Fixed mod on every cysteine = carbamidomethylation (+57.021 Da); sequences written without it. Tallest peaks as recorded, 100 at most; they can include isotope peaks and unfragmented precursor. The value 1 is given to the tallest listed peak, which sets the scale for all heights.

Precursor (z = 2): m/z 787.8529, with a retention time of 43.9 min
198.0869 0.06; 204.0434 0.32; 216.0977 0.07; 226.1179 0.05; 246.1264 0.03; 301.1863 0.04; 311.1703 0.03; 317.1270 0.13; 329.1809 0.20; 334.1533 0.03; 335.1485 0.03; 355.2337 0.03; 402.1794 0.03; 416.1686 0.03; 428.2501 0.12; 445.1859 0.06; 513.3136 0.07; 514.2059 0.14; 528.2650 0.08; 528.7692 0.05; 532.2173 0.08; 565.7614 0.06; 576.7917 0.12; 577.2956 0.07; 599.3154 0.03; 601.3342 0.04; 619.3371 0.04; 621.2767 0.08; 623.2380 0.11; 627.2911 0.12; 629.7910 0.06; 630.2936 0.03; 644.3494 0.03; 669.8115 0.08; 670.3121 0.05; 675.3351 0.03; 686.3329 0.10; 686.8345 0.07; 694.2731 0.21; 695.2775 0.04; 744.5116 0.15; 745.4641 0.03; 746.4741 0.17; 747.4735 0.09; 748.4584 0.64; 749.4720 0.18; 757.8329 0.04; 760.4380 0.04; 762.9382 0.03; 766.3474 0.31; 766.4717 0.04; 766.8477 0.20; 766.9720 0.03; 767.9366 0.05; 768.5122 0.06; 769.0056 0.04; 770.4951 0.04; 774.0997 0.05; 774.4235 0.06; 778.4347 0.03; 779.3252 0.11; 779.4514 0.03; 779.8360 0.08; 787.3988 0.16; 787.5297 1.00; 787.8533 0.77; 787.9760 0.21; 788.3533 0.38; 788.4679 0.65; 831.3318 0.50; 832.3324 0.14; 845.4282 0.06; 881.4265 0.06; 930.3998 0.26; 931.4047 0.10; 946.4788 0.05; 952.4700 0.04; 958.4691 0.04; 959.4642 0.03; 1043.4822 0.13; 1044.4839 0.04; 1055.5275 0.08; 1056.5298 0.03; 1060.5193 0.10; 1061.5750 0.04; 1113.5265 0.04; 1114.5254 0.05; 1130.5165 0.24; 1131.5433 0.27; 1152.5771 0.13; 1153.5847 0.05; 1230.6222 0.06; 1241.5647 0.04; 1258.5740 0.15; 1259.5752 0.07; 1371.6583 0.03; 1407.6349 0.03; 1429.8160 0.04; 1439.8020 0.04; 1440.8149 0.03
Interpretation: [+43.0058]-CIQSLVHACQCR
Confidence: 99%
Formula: C61H103N23O20S3 | Precursor error: +0.0 ppm | Explained intensity: 43% | Precursor neutral mass: 1573.691 Da
Explained peaks: int QS-H2O at 198.0869 | b1 at 204.0434 | int QS at 216.0977 | int IQS-H2O at 311.1703 | b2 at 317.1270 | int IQS at 329.1809 | y2 at 335.1485 | y6^2 at 416.1686 | int QSLV at 428.2501 | b3 at 445.1859 | b4-H2O at 514.2059 | b4 at 532.2173 | y9^2 at 565.7614 | y10-NH3^2 at 621.2767 | y4 at 623.2380 | b5-H2O at 627.2911 | y10^2 at 629.7910 | y10^2 iso1 at 630.2936 | y11^2 at 686.3329 | y11^2 iso1 at 686.8345 | y5 at 694.2731 | y5 iso1 at 695.2775 | p^2 at 787.8533 | p^2 iso1 at 788.3533 | y6 at 831.3318 | y6 iso1 at 832.3324 | b7 at 881.4265 | y7 at 930.3998 | y7 iso1 at 931.4047 | b8 at 952.4700 | y8 at 1043.4822 | y8 iso1 at 1044.4839 | y9 at 1130.5165 | y10 at 1258.5740 | y10 iso1 at 1259.5752 | y11 at 1371.6583

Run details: In terms of species, the sample is from Homo sapiens. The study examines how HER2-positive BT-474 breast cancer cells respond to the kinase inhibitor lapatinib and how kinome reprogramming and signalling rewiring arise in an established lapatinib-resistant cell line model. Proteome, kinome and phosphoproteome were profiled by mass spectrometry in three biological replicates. Conditions of this sample: strain: BT-474; material: cultured breast cancer cells; extract: full proteome, hydrophilic strong anion exchange fractionation; fraction: 1. Protein cleavage by trypsin. Spectra were acquired by HCD fragmentation.